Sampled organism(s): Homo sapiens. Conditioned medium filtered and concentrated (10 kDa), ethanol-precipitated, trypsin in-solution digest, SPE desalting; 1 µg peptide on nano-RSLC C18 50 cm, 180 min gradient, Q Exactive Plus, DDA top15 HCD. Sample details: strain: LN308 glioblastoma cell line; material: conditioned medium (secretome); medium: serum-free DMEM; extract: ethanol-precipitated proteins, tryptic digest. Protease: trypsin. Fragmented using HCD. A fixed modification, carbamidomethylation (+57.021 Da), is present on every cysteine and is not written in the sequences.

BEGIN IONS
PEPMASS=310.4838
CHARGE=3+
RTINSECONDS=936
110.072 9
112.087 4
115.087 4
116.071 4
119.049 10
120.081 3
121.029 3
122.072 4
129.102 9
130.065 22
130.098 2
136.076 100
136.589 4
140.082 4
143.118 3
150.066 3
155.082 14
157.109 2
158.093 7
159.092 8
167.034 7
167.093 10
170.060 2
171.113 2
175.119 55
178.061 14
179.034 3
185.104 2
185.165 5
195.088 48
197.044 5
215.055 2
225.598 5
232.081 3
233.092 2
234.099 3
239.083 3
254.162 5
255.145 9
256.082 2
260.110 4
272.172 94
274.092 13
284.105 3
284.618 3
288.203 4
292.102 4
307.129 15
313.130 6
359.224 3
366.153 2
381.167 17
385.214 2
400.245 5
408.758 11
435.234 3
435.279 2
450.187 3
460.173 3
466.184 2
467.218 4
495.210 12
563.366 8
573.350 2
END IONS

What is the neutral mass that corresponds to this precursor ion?
928.430 Da, which is the difference m/z − 1.00728 multiplied by 3.

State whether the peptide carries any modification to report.
No, none to report.

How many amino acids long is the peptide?
Number of residues: 7.

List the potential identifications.
GHWNYPR
Match probability: 0.99
Close rivals: none in contention

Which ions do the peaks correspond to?
175.12 (y1); 272.17 (y2); 136.59 (y2^2); 435.23 (y3); 195.09 (b2); 381.17 (b3); 495.21 (b4); 157.11 (y1-H2O); 158.09 (y1-NH3); 254.16 (y2-H2O); 255.15 (y2-NH3); 167.09 (a2); 467.22 (a4); 110.07 (Imm-H); 112.09 (Imm-R-NH3); 136.08 (Imm-Y); 159.09 (Imm-W)